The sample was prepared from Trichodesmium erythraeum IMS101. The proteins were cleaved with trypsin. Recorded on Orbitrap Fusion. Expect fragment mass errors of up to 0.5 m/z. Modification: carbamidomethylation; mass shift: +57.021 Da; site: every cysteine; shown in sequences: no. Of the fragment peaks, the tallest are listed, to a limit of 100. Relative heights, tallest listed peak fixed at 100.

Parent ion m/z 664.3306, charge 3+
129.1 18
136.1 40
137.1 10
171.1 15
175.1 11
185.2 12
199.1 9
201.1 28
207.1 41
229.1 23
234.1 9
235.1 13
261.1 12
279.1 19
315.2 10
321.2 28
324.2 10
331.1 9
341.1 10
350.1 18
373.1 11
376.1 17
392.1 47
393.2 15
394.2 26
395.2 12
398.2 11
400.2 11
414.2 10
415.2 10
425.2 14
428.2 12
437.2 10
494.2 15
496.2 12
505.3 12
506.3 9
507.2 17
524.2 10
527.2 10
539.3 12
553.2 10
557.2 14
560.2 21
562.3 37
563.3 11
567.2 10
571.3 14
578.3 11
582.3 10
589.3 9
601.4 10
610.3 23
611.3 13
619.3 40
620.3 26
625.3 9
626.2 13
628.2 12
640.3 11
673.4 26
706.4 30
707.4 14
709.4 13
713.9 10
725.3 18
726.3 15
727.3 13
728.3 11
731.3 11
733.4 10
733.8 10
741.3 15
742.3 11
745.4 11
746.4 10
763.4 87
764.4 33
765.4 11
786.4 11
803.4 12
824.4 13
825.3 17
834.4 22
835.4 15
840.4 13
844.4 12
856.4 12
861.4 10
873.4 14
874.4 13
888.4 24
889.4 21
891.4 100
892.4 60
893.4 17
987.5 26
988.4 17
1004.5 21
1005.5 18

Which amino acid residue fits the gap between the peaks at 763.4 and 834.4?
gap=71.0; residue=alanine (A); residue mass=71.0

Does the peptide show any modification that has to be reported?
No, none to report.

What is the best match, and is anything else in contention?
1) AYDYDLFVIGAGSGGLASSK (confident, 99%)

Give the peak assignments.
y1-H2O = 129.1, Y immonium = 136.1, a2 = 207.1, y2 = 234.1, b2 = 235.1, y3 = 321.2, b3 = 350.1, y4 = 392.1, y4 iso1 = 393.2, y5 = 505.3, y6 = 562.3, y6 iso1 = 563.3, y7 = 619.3, b5 = 628.2, y8 = 706.4, y8 iso1 = 707.4, b6 = 741.3, y9-H2O = 745.4, y9 = 763.4, y9 iso1 = 764.4, y10 = 834.4, y10 iso1 = 835.4, b7 = 888.4, y11 = 891.4, y11 iso1 = 892.4, b8 or y12-NH3 = 987.5, y12 = 1004.5

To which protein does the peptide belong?
Glutathione reductase (Tery_4747, Q10VM1), residues 2 to 21.